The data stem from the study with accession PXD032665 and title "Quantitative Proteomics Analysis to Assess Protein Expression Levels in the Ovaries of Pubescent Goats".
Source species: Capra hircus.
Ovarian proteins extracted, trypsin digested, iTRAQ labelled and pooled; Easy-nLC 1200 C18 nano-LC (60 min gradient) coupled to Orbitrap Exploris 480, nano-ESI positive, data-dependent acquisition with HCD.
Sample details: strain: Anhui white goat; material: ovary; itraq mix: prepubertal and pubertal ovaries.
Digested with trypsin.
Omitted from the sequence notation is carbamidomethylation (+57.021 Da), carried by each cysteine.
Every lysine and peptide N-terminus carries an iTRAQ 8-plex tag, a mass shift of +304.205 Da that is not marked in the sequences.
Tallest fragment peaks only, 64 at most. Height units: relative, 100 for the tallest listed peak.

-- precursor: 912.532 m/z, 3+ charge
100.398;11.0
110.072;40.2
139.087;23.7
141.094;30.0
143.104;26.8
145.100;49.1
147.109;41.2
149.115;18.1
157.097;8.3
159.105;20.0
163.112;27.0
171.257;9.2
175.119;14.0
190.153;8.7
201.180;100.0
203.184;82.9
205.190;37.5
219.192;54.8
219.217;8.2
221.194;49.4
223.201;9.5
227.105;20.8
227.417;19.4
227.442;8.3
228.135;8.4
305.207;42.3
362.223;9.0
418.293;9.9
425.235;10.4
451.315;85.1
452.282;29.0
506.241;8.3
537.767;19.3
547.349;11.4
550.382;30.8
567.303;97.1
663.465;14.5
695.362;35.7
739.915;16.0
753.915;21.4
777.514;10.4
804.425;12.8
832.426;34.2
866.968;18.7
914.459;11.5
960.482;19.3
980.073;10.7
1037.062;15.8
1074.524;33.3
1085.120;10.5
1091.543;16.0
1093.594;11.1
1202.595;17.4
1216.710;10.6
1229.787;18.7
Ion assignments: 451.315: y1; 550.382: y2; 663.465: y3; 777.514: y4; 1229.787: y8; 452.282: b1; 567.303: b2; 695.362: b3; 832.426: b4; 960.482: b5; 1074.524: b6; 537.767: b6++; 753.915: b7++; 866.968: b9++; 1037.062: b12++; 1093.594: b13++; 1085.120: b13-NH3++; 804.425: a4; 110.072: imm(H)
Possible peptides:
1) FDQHQNKPEILNLVK 99%
Mods: only the fixed ones
Elemental formula: C103[13C]21H203N32[15N]3O33
Theoretical neutral mass: 2734.5898 Da
Bond coverage: 12 of 14